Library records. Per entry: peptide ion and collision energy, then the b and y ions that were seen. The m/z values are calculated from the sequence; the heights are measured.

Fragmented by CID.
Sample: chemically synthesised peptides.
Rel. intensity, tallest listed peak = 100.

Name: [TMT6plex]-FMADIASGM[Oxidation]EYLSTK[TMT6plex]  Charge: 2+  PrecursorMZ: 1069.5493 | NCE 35
(376.276,8)[y1]  (377.239,8)[b1]  (477.323,8)[y2]
(508.279,15)[b2]  (564.355,23)[y3]  (579.316,8)[b3]
(677.440,15)[y4]  (694.343,100)[b4]  (807.427,31)[b5]
(840.503,15)[y5]  (878.464,31)[b6]  (965.496,15)[b7]
(969.545,8)[y6]  (1173.602,8)[y8]  (1260.634,15)[y9]
(1331.671,23)[y10]  (1444.755,23)[y11]

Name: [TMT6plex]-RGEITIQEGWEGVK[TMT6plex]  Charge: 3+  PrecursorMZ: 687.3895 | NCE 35
(286.671,3)[b3++]  (343.213,1)[b4++]  (376.276,30)[y1]
(386.271,2)[b1]  (393.737,2)[b5++]  (424.247,2)[y5++]
(450.279,8)[b6++]  (475.344,11)[y2]  (514.309,24)[b7++]
(517.279,1)[y7++]  (532.366,74)[y3]  (572.335,7)[b3]
(578.830,39)[b8++]  (581.309,1)[y8++]  (607.341,45)[b9++]
(637.851,1)[y9++]  (661.408,43)[y4]  (700.380,30)[b10++]
(764.901,100)[b11++]  (786.467,3)[b5]  (793.412,17)[b12++]
(842.946,23)[b13++]  (847.488,11)[y5]  (899.551,9)[b6]
(904.509,25)[y6]  (1027.610,7)[b7]  (1033.552,9)[y7]
(1156.652,5)[b8]  (1161.610,2)[y8]  (1213.674,8)[b9]
(1399.753,1)[b10]

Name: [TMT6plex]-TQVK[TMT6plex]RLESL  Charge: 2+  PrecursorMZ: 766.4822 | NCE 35
(331.218,3)[b1]  (348.177,4)[y3]  (458.305,3)[b4++]
(459.276,5)[b2]  (461.261,1)[y4]  (487.813,7)[y6++]
(536.356,16)[b5++]  (537.348,9)[y7++]  (558.345,5)[b3]
(592.898,6)[b6++]  (601.377,4)[y8++]  (617.362,37)[y5]
(657.419,100)[b7++]  (700.935,21)[b8++]  (915.603,4)[b4]
(974.620,7)[y6]  (1073.688,3)[y7]  (1184.788,2)[b6]
(1201.747,5)[y8]

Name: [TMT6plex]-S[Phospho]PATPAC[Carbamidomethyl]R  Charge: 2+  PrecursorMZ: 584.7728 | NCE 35
(175.119,3)[y1]  (335.150,2)[y2]  (397.169,60)[b1]
(406.187,1)[y3]  (503.239,41)[y4]  (565.258,9)[b3]
(604.287,10)[y5]  (666.306,3)[b4]  (772.377,100)[y7]
(834.396,2)[b6]  (994.427,3)[b7]

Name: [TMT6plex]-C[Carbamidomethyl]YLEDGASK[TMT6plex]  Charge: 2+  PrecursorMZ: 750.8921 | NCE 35
(376.276,7)[y1]  (390.201,16)[b1]  (463.308,11)[y2]
(534.345,4)[y3]  (553.264,17)[b2]  (556.295,1)[y8++]
(591.366,100)[y4]  (666.348,18)[b3]  (706.393,22)[y5]
(795.391,21)[b4]  (835.436,16)[y6]  (910.418,94)[b5]
(948.520,15)[y7]  (967.439,5)[b6]  (1038.476,9)[b7]
(1111.583,14)[y8]  (1125.508,5)[b8]

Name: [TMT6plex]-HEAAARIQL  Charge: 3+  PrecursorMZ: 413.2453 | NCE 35
(132.102,3)[y1]  (184.118,6)[b1++]  (248.639,44)[b2++]
(260.160,2)[y2]  (284.158,100)[b3++]  (319.677,29)[b4++]
(336.214,3)[y6++]  (355.195,4)[b5++]  (367.229,40)[b1]
(371.732,2)[y7++]  (373.245,2)[y3]  (433.246,11)[b6++]
(436.253,1)[y8++]  (489.788,9)[b7++]  (496.272,16)[b2]
(529.346,6)[y4]  (553.817,43)[b8++]  (567.309,7)[b3]
(600.383,25)[y5]  (638.346,1)[b4]  (671.420,42)[y6]
(742.457,8)[y7]